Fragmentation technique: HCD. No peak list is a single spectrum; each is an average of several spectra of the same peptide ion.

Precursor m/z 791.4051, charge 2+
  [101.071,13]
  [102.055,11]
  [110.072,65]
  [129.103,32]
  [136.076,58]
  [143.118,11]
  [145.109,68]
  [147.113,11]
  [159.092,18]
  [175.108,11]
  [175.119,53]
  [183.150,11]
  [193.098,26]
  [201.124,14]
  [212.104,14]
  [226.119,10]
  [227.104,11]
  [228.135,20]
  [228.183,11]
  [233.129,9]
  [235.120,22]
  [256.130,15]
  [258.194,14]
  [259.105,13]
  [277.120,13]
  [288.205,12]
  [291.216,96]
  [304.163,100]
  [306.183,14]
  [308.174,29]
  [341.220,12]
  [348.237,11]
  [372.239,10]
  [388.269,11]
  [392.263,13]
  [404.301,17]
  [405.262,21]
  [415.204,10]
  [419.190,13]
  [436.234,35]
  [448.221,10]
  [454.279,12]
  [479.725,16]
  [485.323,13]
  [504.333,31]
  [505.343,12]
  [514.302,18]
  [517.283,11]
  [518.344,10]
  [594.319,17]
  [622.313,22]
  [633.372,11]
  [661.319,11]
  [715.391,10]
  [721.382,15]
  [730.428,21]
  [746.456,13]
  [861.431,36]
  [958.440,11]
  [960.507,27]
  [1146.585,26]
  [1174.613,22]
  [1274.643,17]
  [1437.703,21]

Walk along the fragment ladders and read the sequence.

The precursor at m/z 791.4051 with charge 2+ has a neutral mass of 1580.796 Da.

From the C-terminus, the y series, with water plus one proton (19.018) as its origin:
y1 175.119: +156.101 = R
y2 304.163: +129.044 = E
y3 419.190: +115.027 = D
y5 661.319: +242.129 = a gap, perhaps E + L/I
y7 861.431: +200.112 = a gap, perhaps L/I + S, or T + V
y8 960.507: +99.076 = V
y9 1146.585: +186.078 = W
y10 1274.643: +128.058 = Q
Whole peptide (MH+) minus the last y ion: 307.16 = Y with the terminal +144.10

b series, reading in from the N-terminus, initial value a proton (1.007):
b1 308.174: +307.167 = Y with the terminal +144.10
b2 436.234: +128.060 = Q
b3 622.313: +186.079 = W
b4 721.382: +99.069 = V

The steps fix [+144.1021]-YQWV[200.112 Da][242.129 Da]DER, where a mass stands for residues that they leave open.

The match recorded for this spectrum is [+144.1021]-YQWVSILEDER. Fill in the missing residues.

SI accounts for the 200.112 gap (calc. 200.116).
LE accounts for the 242.129 gap (calc. 242.127).
Its calculated mass is 1580.796 Da, and the precursor gives 1580.796.

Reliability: 0.99
Explained peaks: 304.163 y2, 145.109 whole tag, 136.076 immonium Y, 175.119 y1, 861.431 y7, 436.234 b2, 308.174 b1, 960.507 y8, 1146.585 y9, 622.313 b3, 159.092 immonium W, 594.319 a3, 1274.643 y10, 721.382 b4, 101.071 immonium Q, 419.190 y3, 102.055 immonium E, 661.319 y5